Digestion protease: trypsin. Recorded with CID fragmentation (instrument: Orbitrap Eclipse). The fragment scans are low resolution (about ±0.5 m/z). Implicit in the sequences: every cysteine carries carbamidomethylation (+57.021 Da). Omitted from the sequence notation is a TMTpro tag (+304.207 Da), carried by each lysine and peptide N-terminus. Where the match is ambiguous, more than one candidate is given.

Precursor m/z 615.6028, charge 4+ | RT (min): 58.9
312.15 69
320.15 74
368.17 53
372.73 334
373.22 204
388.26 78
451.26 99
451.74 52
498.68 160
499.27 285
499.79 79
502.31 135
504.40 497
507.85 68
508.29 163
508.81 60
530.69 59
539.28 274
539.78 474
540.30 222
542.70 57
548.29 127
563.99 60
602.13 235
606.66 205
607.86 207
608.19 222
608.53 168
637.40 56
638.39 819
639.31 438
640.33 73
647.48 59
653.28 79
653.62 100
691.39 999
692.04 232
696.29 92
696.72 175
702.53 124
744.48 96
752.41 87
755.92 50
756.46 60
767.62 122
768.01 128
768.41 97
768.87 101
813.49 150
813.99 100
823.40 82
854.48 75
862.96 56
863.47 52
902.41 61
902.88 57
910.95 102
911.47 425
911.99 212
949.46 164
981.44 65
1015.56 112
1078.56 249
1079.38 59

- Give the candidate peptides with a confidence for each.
  YAVPVDKPGTALHEPTR - 99%

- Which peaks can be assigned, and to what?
    691.39 b7^2+
  638.39 b3
  504.40 y11^3+
  539.78 y10^2+
  639.31 y5
  911.47 y14^2+
  539.28 b2
  1078.56 y10
  608.19 y14^3+
  373.22 y3
  696.72 b14^3+
  949.46 b6
  813.49 y12^2+
  502.31 y4
  910.95 b12^2+
  653.62 b13^3+
  752.41 y6
  823.40 y7
  640.33 y5 13C
  981.44 y9
  1079.38 y10 13C
  862.96 y13^2+
  755.92 y11^2+

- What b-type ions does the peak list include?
  b2, b3, b6, b7, b12, b13 and b14.

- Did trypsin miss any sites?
  There are none.

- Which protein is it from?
  Probable phosphoketolase (KY5_7543c, A0A291QLH4), residues 376 to 392.

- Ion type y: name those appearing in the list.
  y3, y4, y5, y6, y7, y9, y10, y11, y12, y13 and y14.